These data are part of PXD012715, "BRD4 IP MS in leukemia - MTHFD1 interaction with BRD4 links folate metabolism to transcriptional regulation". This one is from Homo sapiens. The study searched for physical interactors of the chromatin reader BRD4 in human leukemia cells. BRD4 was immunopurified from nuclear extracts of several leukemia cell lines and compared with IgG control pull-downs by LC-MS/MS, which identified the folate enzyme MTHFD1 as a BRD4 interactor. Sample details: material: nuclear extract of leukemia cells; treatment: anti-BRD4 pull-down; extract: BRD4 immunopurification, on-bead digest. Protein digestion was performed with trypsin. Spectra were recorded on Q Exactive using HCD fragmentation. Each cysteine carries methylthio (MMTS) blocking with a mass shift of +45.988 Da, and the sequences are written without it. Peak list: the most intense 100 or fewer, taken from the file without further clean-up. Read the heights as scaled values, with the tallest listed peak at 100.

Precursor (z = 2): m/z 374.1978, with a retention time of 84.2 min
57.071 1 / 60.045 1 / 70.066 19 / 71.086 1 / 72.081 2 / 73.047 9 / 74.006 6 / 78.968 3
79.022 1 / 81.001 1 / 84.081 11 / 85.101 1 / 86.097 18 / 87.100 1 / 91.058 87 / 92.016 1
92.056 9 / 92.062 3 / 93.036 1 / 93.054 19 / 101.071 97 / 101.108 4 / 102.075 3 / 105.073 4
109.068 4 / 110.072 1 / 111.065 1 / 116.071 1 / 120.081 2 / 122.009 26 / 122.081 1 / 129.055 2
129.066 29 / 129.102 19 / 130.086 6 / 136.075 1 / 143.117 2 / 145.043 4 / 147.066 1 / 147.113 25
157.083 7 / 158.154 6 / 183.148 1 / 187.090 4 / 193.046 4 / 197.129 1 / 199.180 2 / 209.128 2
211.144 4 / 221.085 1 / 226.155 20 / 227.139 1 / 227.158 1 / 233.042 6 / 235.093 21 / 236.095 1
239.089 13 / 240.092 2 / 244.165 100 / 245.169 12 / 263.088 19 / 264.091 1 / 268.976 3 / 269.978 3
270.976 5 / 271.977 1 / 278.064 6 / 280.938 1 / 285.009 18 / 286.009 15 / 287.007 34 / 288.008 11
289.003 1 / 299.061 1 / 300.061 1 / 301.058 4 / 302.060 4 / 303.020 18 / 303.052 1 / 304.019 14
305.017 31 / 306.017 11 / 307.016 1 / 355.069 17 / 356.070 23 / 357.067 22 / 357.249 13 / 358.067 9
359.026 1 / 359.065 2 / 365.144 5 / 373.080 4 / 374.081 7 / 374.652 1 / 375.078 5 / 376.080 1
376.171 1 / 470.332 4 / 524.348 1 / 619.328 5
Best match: GACLLPK (99%)
Modified residues: only the fixed ones
Formula: C32H58N8O8S2
Monoisotopic mass: 746.3819 Da
Precursor mass error: -1.1 ppm
Share of listed intensity explained: 41%
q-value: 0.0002
Taxon: Bos taurus
Neutral mass: 746.381 Da
Ions assigned: 70.066 P immonium | 84.081 K-NH3 immonium | 86.097 L/I immonium | 87.100 L/I immonium iso1 | 101.071 a2 | 101.108 K immonium | 102.075 a2 iso1 | 129.066 b2 | 129.102 y1-H2O | 130.086 y1-NH3 | 147.113 y1 | 226.155 y2-H2O | 227.139 y2-NH3 | 227.158 y2-H2O iso1 | 244.165 y2 | 245.169 y2 iso1 | 278.064 b3 | 357.249 y3 | 376.171 internal CLL | 470.332 y4 | 619.328 y5